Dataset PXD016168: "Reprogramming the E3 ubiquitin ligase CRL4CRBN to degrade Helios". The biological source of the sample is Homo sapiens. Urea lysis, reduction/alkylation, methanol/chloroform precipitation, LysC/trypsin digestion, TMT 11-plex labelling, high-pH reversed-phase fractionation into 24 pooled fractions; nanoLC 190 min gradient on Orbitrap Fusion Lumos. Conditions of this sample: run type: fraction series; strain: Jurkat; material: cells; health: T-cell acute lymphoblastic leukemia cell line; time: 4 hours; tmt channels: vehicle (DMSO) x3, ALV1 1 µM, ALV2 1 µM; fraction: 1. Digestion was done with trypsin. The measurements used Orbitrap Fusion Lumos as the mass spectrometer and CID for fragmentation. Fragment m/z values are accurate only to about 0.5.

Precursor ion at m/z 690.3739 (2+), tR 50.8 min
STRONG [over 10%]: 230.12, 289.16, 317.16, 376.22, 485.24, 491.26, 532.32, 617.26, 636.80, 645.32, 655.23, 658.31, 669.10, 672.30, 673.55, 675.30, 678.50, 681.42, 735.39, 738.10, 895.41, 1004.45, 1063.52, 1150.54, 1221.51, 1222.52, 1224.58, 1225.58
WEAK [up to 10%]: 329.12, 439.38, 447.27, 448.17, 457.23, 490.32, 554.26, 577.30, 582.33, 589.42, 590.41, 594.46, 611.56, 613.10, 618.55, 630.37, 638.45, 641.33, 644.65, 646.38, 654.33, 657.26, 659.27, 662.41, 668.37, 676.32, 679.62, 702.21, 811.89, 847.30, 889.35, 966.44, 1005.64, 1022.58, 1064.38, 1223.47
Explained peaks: 376.22 y1 +K[+229.1629]; 491.26 y2 +D; 638.45 y3 +F; 735.39 y4 +P; 895.41 y5 +C[+57.0215]; 966.44 y6 +A; 1063.52 y7 +P; 532.32 y7++; 317.16 b1 +[+229.1629]-S; 485.24 b3 +PA; 645.32 b4 +C[+57.0215]; 889.35 b6 +PF; 1004.45 b7 +D; 289.16 a1; 457.23 a3; 617.26 a4; 681.42 prec-H2O++; 646.38 b4 isotope; 1005.64 b7 isotope; 1064.38 y7 isotope
First choice: [+229.1629]-SPAC[+57.0215]PFDK[+229.1629] [99%]
Modifications: a TMT 6/10/11-plex tag on the N-terminus, carbamidomethylation on C4 and a TMT 6/10/11-plex tag on K8
Error: +0.9 ppm
Bond coverage: 7 of 7
Protein match: Transcription regulator protein BACH2 (BACH2, Q9BYV9)
Residues: 367-374
Measured neutral mass: 1378.733 Da
Order taken from the database: none